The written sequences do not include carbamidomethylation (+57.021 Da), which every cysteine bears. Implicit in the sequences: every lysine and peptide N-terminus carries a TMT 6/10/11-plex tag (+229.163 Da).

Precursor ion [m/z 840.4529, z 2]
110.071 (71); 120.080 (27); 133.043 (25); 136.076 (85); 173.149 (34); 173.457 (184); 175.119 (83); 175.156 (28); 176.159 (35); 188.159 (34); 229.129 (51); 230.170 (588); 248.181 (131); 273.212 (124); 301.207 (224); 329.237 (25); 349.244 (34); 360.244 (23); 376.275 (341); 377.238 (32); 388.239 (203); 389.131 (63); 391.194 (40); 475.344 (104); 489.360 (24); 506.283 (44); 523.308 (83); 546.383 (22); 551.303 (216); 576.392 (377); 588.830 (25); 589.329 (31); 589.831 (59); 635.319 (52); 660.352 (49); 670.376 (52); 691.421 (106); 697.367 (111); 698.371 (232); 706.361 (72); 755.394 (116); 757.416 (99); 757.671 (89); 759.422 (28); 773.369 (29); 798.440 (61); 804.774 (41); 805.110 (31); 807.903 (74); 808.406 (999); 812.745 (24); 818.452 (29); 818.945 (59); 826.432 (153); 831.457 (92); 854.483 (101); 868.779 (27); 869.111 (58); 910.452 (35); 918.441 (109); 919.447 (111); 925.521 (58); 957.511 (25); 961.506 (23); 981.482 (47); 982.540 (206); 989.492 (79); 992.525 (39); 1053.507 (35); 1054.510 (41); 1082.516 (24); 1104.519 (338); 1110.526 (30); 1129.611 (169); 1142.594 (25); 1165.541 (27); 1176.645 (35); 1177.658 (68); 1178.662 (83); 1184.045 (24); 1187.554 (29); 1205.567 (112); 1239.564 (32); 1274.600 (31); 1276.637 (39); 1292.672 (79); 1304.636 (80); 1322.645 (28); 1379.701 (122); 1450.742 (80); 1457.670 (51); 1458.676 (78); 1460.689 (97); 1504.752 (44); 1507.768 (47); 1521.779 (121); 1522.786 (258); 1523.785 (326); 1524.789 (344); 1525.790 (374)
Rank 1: ASYFGAYDTVK
P(correct): 0.99
Mods: only the fixed ones
Calculated monoisotopic mass: 1678.8972 Da
Precursor mass error: -3.6 ppm
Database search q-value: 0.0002
From protein: ADP/ATP translocase 4 (SLC25A31, Q9H0C2)
Residues: 201-211
Species: Homo sapiens
Ions assigned: 376.275 [y1], 475.344 [y2], 576.392 [y3], 691.421 [y4], 854.483 [y5], 925.521 [y6], 982.540 [y7], 1129.611 [y8], 1292.672 [y9], 1379.701 [y10], 301.207 [b1], 388.239 [b2], 551.303 [b3], 698.371 [b4], 755.394 [b5], 826.432 [b6], 989.492 [b7], 1104.519 [b8], 1205.567 [b9], 1304.636 [b10], 1187.554 [b9-H2O], 273.212 [a1], 360.244 [a2], 523.308 [a3], 670.376 [a4], 798.440 [a6], 1276.637 [a10], 831.457 [prec-H2O++], 120.080 [imm(F)], 136.076 [imm(Y)], 230.170 [whole tag]

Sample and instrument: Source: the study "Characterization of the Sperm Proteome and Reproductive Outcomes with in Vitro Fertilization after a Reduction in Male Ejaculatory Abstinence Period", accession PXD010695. The sample analysed here came from Homo sapiens. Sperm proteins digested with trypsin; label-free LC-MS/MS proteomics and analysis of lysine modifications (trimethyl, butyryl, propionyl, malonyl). The sample: material: sperm from semen; clinical group: normal. The digesting enzyme was trypsin. Mass spectrometer: Orbitrap Fusion. Fragmentation method: HCD.